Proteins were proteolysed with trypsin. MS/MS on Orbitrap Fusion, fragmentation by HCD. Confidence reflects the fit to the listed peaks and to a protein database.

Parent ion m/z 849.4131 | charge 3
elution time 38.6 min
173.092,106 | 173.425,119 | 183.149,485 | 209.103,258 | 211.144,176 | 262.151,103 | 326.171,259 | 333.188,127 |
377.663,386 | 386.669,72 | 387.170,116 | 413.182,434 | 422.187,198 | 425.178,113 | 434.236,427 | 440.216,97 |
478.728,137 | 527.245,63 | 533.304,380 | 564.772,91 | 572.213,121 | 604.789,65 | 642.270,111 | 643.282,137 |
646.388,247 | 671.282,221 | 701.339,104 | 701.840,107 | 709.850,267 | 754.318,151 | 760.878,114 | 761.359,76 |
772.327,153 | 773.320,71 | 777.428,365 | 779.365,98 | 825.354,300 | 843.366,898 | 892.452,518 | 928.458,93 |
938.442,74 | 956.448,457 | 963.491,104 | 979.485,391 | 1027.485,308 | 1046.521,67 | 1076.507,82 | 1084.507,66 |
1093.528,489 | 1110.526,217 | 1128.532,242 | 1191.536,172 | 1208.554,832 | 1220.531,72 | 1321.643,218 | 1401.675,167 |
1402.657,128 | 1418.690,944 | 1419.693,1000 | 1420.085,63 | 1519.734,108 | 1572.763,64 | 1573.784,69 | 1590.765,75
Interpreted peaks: 173.092 = int. TA, 183.149 = int. PI-CO, 209.103 = b2, 211.144 = int. PI, 262.151 = y2, 326.171 = int. PID, 333.188 = y3, 377.663 = b7-H2O 2+, 386.669 = b7 2+, 413.182 = b8-H2O 2+, 422.187 = b8 2+, 425.178 = b4, 434.236 = y4, 440.216 = int. PIDN, 478.728 = b9 2+, 527.245 = int. PIDNS, 533.304 = y5, 564.772 = b11 2+, 572.213 = b5, 642.270 = int. PIDNSD, 643.282 = a6, 646.388 = y6, 671.282 = b6, 701.339 = y13-NH3 2+, 701.840 = y13-NH3 2+ isotope, 709.850 = y13 2+, 754.318 = b7-H2O, 772.327 = b7, 777.428 = y7, 779.365 = b8-CH4SO, 825.354 = b8-H2O, 843.366 = b8, 892.452 = y8, 928.458 = a9, 938.442 = b9-H2O, 956.448 = b9, 963.491 = b10-CH4SO, 979.485 = y9, 1027.485 = b10, 1076.507 = y10-NH3, 1093.528 = y10, 1110.526 = b11-H2O, 1128.532 = b11, 1191.536 = y11-NH3, 1208.554 = y11, 1321.643 = y12, 1401.675 = y13-NH3, 1418.690 = y13, 1419.693 = y13 isotope, 1519.734 = y14, 1572.763 = y15-H2O, 1590.765 = y15
Peptide call: AHTDM(+15.99)VTAIATPIDNSDMIVTASR (99%)
PTMs: oxidation on M5
Molecular formula: C105H176N30O39S2
Mass error: +0.9 ppm
Explained intensity: 93%
Backbone bonds with an ion: 20 of 23
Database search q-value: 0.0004
Order not fixed by the main ion series: A1-H2, T3-D4, S23-R24